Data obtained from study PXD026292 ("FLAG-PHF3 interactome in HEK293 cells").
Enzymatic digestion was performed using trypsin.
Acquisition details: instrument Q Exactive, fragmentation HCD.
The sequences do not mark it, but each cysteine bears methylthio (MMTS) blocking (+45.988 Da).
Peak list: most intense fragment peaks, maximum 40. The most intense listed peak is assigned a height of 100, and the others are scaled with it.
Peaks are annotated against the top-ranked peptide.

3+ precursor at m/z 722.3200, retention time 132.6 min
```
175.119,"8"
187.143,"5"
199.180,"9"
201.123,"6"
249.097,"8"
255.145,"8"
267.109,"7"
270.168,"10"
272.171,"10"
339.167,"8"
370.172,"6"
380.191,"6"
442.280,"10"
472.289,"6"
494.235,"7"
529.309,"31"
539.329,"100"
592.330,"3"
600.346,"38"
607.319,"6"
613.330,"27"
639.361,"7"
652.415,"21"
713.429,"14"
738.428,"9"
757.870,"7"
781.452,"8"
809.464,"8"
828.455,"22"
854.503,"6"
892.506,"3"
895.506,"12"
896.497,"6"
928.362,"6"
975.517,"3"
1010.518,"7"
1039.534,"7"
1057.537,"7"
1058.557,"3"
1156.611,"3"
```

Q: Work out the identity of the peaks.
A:
  175.119 y1 +R
  472.289 y4 +PSI
  529.309 y5 +G
  600.346 y6 +A
  713.429 y7 +I
  828.455 y8 +D
  975.517 y9 +F
  267.109 b2 +EH
  380.191 b3 +I
  494.235 b4 +N
  607.319 b5 +L
  928.362 b8 +GCD
  249.097 b2-H2O

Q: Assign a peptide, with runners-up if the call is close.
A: EHINLGCDM[+15.9949]DFDIAGPSIR
Estimated confidence: 99%
Not ruled out: none
Further peaks fit a co-eluting peptide: LLQFHVATM[+15.9949]VDNELPGLPR (3+), giving y2 272.171, y4 442.280, y5 539.329, b5 639.361, y6 652.415, b6 738.428, y7 781.452, b7 809.464, y9 1010.518, b10 1156.611